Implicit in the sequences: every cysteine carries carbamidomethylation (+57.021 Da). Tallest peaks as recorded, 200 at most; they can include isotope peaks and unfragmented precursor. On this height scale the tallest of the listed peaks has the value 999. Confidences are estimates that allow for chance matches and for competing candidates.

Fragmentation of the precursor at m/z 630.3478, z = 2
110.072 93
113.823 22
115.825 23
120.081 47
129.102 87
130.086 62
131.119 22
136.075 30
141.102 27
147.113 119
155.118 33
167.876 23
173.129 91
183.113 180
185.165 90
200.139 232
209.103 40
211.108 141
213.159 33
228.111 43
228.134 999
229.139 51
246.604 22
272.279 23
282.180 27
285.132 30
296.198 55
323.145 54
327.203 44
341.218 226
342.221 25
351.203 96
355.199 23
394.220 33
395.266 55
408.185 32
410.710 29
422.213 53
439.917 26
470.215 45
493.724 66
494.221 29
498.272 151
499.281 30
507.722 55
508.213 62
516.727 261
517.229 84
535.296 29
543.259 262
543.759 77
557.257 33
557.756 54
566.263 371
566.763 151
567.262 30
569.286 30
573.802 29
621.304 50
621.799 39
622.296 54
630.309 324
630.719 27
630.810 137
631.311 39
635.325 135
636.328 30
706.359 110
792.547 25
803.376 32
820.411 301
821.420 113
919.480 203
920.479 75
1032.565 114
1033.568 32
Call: INLVNAHFGFK
Reliability: very strong
PTMs: none
Calculated monoisotopic mass: 1258.6822 Da
Precursor mass error: -0.9 ppm
Intensity explained: 54%
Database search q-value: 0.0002
From protein: Heparin cofactor 2 (LOC106580206, A0A1S3NM66)
Position in protein: 140-150
Taxon: Salmo salar
Neutral mass: 1258.681 Da
Residues the ladder does not order: N5-A6, G9-F10
Identified fragments: 147.113 is y1, 351.203 is y3, 498.272 is y4, 635.325 is y5, 820.411 is y7, 410.710 is y7^2, 919.480 is y8, 1032.565 is y9, 573.802 is y10^2, 228.134 is b2, 341.218 is b3, 129.102 is y1-H2O, 130.086 is y1-NH3, 211.108 is b2-NH3, 200.139 is a2, 185.165 is internal-LV-CO, 209.103 is internal-AH, 213.159 is internal-LV, 323.145 is internal-NAH, 327.203 is internal-NLV, 422.213 is internal-VNAH, 470.215 is internal-NAHF, 110.072 is Imm-H, 120.081 is Imm-F, 229.139 is b2 M+1, 342.221 is b3 M+1, 499.281 is y4 M+1, 636.328 is y5 M+1, 821.420 is y7 M+1, 920.479 is y8 M+1, 1033.568 is y9 M+1

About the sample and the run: The sample was obtained from Salmo salar. Recorded for this sample: material: blood serum. Protease used: trypsin. The measurements used Q Exactive as the mass spectrometer and HCD for fragmentation.